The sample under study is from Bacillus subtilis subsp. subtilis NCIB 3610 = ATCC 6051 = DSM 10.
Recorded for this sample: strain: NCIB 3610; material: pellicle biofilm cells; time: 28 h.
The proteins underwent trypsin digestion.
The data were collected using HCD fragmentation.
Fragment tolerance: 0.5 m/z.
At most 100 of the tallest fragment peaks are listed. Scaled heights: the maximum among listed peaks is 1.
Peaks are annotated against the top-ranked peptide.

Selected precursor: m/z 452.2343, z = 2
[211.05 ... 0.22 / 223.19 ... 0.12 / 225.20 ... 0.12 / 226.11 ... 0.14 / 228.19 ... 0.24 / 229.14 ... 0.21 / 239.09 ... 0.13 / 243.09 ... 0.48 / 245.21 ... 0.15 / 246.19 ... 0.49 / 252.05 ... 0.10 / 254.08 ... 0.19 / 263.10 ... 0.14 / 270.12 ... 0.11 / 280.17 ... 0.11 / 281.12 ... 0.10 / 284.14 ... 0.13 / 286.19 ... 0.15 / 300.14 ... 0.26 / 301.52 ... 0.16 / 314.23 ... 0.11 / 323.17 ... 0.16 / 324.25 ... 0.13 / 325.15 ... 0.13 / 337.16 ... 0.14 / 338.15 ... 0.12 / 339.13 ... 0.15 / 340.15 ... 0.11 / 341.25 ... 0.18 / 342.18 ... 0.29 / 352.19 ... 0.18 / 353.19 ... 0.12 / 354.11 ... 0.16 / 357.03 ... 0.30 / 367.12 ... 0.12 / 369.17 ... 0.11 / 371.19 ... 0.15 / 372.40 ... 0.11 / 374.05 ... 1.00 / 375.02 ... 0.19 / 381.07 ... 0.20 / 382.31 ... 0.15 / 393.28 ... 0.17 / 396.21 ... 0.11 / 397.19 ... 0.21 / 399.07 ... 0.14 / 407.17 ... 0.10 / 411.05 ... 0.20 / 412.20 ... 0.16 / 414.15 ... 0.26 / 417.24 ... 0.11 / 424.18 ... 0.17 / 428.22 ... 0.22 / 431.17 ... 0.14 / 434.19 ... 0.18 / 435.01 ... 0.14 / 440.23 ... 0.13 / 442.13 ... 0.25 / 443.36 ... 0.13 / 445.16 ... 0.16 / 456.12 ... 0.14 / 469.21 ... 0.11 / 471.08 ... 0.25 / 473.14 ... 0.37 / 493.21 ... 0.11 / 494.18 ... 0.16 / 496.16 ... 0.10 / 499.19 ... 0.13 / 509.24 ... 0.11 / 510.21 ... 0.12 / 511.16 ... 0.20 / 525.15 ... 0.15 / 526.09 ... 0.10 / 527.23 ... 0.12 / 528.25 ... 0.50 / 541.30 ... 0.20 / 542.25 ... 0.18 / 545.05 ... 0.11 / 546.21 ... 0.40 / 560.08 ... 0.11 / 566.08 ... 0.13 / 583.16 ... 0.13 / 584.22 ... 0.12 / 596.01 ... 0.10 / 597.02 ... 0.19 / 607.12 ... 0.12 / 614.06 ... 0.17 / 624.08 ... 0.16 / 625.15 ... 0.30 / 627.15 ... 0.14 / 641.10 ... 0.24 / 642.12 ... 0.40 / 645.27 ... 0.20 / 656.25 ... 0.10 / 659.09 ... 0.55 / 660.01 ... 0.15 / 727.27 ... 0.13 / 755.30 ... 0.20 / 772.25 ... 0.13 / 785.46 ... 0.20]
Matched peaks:
245.21 → y2
431.17 → y4
246.19 → b2
374.05 → b3
473.14 → b4
659.09 → b6
357.03 → b3-NH3
772.25 → y7 or b7
375.02 → b3 13C
660.01 → b6 13C
Top hit: MNQVEGIL - strong, 90%
PTMs: none | Elemental formula: C38H66N10O13S | Precursor mass error: +1.0 ppm | Bond coverage: 4 of 7 | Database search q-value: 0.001 | Protein: Regulatory protein RapK (rapK, O34930) | Taxon: Bacillus subtilis | Order not shown by the fragments: M1-N2, E5-G6